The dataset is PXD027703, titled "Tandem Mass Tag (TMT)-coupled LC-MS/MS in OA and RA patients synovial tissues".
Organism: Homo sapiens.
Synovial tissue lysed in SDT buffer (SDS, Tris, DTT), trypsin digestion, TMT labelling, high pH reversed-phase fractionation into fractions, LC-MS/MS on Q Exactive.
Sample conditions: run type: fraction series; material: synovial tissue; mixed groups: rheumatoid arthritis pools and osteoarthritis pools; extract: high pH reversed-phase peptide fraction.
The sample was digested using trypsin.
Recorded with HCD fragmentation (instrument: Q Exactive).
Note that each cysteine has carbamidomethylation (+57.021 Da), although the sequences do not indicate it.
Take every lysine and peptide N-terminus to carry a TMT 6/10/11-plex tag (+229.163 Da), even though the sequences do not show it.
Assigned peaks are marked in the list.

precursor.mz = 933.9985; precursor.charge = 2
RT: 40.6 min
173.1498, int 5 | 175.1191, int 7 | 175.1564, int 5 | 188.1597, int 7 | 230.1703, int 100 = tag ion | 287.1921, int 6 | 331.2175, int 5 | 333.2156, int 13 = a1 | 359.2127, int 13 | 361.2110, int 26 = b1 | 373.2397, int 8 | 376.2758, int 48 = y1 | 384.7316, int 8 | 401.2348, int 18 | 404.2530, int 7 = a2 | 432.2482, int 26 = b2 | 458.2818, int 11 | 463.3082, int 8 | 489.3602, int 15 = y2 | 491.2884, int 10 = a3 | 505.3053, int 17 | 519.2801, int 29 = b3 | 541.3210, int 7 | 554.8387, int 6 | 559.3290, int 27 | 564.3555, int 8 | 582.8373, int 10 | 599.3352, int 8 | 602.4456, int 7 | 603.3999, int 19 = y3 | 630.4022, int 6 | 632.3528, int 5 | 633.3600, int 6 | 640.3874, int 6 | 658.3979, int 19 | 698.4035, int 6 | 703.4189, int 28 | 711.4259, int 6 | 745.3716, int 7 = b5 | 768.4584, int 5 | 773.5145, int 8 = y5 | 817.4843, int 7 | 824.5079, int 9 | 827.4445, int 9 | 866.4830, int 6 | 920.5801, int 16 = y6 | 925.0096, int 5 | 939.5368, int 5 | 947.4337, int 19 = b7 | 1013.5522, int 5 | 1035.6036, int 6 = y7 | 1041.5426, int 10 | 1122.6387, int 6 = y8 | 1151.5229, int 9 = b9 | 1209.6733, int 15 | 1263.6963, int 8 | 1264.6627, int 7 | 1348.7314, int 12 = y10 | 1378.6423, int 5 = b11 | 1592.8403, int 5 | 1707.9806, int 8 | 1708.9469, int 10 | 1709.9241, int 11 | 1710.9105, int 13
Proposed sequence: MASPESDFGINLK
Estimated confidence: fairly high
Calculated mass: 1865.9963 Da
Mass error: -7.4 ppm
Share of listed intensity explained: 48%
Bond coverage: 11 of 12
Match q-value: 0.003
From protein: Neuroblast differentiation-associated protein AHNAK (AHNAK, Q09666)
Location: 5550-5562
Peptide ends: one end was not made by the enzyme